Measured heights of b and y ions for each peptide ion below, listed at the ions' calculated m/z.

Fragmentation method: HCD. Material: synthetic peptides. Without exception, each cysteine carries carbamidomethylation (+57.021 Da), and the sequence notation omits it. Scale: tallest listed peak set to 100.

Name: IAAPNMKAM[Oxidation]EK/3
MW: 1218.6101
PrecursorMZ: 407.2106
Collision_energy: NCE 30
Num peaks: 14
147.113 9 y1+
185.128 32 b2+
256.166 4 b3+
276.155 4 y2+
353.218 2 b4+
423.191 7 y3+
434.207 4 y7++
482.733 100 y8++
494.228 21 y4+
518.252 10 y9++
622.323 4 y5+
753.363 3 y6+
867.406 16 y7+
964.459 11 y8+

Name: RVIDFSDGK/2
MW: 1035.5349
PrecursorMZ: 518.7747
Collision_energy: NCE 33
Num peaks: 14
147.113 23 y1+
204.134 93 y2+
256.177 3 b2+
319.161 14 y3+
369.261 6 b3+
406.193 8 y4+
484.288 71 b4+
553.262 19 y5+
631.356 18 b5+
668.289 4 y6+
718.388 17 b6+
781.373 5 y7+
833.415 100 b7+
890.437 26 b8+

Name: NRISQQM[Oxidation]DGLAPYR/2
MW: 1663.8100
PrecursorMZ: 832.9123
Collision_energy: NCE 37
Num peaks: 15
175.119 27 y1+
271.151 12 b2+
338.182 2 y2+
384.235 4 b3+
435.235 24 y3+
471.267 1 b4+
506.272 10 y4+
599.326 6 b5+
619.356 2 y5+
676.378 100 y6+
727.385 5 b6+
791.405 10 y7+
989.447 7 b8+
1046.468 2 b9+
1230.590 5 b11+